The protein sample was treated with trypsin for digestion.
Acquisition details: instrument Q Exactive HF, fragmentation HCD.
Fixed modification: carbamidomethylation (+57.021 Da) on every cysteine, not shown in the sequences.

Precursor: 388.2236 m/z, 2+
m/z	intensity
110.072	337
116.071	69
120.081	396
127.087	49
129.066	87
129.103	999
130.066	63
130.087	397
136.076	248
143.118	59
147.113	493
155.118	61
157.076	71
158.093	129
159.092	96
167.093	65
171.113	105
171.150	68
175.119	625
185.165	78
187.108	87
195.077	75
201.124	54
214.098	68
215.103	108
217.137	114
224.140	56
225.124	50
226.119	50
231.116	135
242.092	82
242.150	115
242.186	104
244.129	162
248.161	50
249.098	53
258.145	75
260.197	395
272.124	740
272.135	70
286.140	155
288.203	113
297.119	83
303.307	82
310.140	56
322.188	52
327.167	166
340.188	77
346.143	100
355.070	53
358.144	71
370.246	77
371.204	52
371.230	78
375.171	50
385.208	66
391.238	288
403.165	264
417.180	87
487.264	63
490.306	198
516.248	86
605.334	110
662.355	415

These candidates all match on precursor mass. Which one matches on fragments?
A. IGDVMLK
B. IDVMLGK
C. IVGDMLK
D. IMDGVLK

A; IGDVMLK.

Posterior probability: 99%
Ions assigned: 129.103 y1-H2O; 130.087 y1-NH3; 143.118 a2; 147.113 y1; 171.113 b2; 242.186 y2-H2O; 258.145 a3; 260.197 y2; 272.124 int GDV; 286.140 b3; 346.143 int DVM; 385.208 b4; 391.238 y3; 403.165 int GDVM; 490.306 y4; 516.248 b5; 605.334 y5; 662.355 y6